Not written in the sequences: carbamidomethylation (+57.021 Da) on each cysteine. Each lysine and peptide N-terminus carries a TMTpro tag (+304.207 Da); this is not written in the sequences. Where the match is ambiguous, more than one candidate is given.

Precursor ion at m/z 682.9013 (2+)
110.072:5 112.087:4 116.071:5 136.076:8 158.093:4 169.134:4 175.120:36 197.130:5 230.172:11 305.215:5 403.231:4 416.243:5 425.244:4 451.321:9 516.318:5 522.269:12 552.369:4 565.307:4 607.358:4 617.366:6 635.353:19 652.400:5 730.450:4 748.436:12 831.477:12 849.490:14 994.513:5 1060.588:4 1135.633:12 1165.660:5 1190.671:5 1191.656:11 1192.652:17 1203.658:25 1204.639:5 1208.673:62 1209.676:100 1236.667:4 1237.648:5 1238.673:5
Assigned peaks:
ion	m/z
y1 +R	175.120
y3 +VE	403.231
y4 +L	516.318
y5 +T	617.366
y6 +L	730.450
b2 +GC	522.269
b3 +I	635.353
b4 +L	748.436
b5 +T	849.490
b8 +LVE	1190.671
y1-NH3	158.093
b5-H2O	831.477
a3	607.358
imm. R-NH3	112.087
tag ion	305.215
Interpretation: GCILTLVER
Est. probability: 0.99
PTMs: only the fixed ones | Elemental formula: C53[13C]7H106N14[15N]2O17S | Monoisotopic mass: 1363.7818 Da | Explained intensity: 31% | Bond coverage: 6 of 8 | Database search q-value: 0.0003 | Neutral mass: 1363.788 Da

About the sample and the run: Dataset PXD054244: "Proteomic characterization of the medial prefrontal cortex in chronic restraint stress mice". Sample organism: Mus musculus. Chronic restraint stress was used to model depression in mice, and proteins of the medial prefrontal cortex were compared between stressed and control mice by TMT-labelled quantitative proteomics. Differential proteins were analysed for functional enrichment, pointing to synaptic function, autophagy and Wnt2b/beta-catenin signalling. The protein sample was treated with trypsin for digestion. The mass spectrometer was Orbitrap Fusion Lumos.